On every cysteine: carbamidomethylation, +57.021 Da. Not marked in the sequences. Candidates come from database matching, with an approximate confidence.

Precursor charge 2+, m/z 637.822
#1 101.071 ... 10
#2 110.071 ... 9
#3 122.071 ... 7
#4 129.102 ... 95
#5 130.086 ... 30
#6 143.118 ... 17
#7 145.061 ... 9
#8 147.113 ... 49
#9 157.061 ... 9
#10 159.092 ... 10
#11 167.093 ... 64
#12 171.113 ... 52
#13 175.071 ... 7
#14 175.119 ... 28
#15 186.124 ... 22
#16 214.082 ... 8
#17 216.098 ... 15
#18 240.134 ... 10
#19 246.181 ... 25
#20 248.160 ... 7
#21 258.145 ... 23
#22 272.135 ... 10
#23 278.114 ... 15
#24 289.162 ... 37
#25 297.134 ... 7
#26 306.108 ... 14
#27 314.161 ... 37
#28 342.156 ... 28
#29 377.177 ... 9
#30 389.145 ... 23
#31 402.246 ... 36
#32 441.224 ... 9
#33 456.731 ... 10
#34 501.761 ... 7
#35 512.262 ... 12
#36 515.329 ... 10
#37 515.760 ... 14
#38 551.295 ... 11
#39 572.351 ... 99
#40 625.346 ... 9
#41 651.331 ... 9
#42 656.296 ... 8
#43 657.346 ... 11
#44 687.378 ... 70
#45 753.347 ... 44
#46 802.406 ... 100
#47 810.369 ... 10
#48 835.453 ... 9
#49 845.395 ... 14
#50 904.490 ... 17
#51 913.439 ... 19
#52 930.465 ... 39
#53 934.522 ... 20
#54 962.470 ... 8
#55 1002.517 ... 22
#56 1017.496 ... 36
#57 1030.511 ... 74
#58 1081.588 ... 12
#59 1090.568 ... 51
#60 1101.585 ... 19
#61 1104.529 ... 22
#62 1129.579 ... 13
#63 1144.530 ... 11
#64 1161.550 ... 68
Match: IGSSQDDGLINR
Confidence: 99%
PTMs: none
Matched intensity: 46%
Bonds covered: 11 of 11
Protein: Thyroglobulin (TG, P01266)
Residues the ladder does not order: none
Annotation: y7 (802.406), y5 (572.351), y6 (687.378), y11 (1161.550), b2 (171.113), y8 (930.465), y2 (289.162), y3 (402.246), y9 (1017.496), y1 (175.119), b3 (258.145), y10 (1104.529), y8-NH3 (913.439), a2 (143.118), internal SQ (216.098), y11-NH3 (1144.530), imm Q (101.071), b3-H2O (240.134), y2-NH3 (272.135), y4 (515.329), y8-H2O²⁺ (456.731), internal GS (145.061), internal SS-H2O (157.061), internal SS (175.071)

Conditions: Sample organism: Homo sapiens. The sample: clinical group: histologically normal; time: adult; material: heart; extract: SDS-PAGE gel protein fractionation; method: gel fractionation, LTQ Orbitrap Velos; fraction: 13. Fragmentation technique: HCD.